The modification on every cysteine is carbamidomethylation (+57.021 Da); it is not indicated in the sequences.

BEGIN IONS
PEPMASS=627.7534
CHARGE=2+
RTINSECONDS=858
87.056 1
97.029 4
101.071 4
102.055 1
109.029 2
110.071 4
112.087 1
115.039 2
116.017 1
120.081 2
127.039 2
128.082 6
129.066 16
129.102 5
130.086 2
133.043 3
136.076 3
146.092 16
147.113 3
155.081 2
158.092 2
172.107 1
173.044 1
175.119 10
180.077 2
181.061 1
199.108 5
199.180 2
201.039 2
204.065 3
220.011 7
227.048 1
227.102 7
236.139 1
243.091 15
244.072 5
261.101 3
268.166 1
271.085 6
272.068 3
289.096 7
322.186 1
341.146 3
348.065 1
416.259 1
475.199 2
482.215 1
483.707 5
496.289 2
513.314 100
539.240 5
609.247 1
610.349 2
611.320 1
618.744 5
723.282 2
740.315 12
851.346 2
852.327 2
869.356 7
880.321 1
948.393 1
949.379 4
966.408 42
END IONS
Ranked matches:
1. QCPENSGCFR [confident, 99%]
Modifications: only the fixed ones
Theoretical neutral mass: 1253.4917 Da
Mass error: +0.4 ppm
Matched intensity: 38%
Backbone bonds with an ion: 7 of 9
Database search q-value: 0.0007
Source protein: Merozoite surface protein 1 (MSP1, Q8I0U8)
Protein positions: 1617-1626
Protein's organism: Plasmodium falciparum
Precursor neutral mass: 1253.492 Da
Order not fixed by the main ion series: Q1-C2, N5-S6
Peaks accounted for:
y1: 175.119
y2: 322.186
y3: 482.215
y4: 539.240
y6: 740.315
y7: 869.356
y8: 966.408
y8^2: 483.707
b2: 289.096
y1-NH3: 158.092
y5-NH3: 609.247
y6-NH3: 723.282
y7-H2O: 851.346
y7-NH3: 852.327
y8-H2O: 948.393
y8-NH3: 949.379
y8-NH3^2: 475.199
b2-H2O: 271.085
b2-NH3: 272.068
a1: 101.071
a2: 261.101
precursor-H2O^2: 618.744
int PEN: 341.146
immonium N: 87.056
immonium E: 102.055
immonium R-NH3: 112.087
immonium F: 120.081
immonium C(cam): 133.043

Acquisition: The sample was taken from Plasmodium falciparum 3D7. Experimental condition: treatment: Myc-Trap immunoprecipitation; extract: anti-Myc immunoprecipitate eluate. The proteins had been digested by trypsin. MS/MS on Q Exactive HF, fragmentation by HCD.